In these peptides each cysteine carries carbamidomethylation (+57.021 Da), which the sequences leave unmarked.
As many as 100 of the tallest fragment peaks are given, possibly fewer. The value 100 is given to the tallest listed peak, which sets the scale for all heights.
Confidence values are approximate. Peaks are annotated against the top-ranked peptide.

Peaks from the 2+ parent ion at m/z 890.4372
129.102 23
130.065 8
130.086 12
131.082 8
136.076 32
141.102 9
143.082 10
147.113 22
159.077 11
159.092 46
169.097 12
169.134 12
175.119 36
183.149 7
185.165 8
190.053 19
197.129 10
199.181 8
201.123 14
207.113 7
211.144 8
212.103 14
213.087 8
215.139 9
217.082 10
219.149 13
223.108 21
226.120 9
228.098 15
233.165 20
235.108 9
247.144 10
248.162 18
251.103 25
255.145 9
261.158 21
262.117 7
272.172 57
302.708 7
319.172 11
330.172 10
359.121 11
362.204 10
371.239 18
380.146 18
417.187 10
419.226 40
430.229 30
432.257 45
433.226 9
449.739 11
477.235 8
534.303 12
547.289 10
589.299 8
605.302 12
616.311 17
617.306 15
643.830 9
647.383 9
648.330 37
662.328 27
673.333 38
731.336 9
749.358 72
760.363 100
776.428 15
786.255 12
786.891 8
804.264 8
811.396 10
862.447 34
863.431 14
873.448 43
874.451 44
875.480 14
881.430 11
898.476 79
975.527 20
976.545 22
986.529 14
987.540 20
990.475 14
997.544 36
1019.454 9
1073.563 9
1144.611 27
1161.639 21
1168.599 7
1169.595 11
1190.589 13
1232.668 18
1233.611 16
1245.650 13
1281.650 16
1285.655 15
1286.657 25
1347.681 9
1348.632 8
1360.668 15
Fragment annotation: 175.119 [y1], 319.172 [y3], 432.257 [y4], 547.289 [y5], 648.330 [y6], 898.476 [y8], 449.739 [y8++], 997.544 [y9], 1144.611 [y10], 1245.650 [y11], 1360.668 [y12], 811.396 [y14++], 159.077 [b2], 1019.454 [b9], 1233.611 [b11], 617.306 [b11++], 1348.632 [b12], 131.082 [a2], 881.430 [prec-H2O++]
Matches:
* ASFNDTFVHITDISGR (0.99)
Modifications: none
Formula: C78H118N22O26
Monoisotopic mass: 1778.8588 Da
Cleavages seen: 12 of 15
From protein: Small ribosomal subunit protein uS11 (rps-14, P48150)
Location: 36-51
Taxon: Caenorhabditis elegans
Precursor neutral mass: 1778.860 Da
Order taken from the database: A1-S2, F3-N4, S14-G15

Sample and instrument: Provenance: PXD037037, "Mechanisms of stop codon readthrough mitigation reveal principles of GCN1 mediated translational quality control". Organisms in this study: Caenorhabditis elegans and Homo sapiens. The sample was digested using trypsin. Peptides were fragmented with HCD and the spectra were recorded on Q Exactive HF.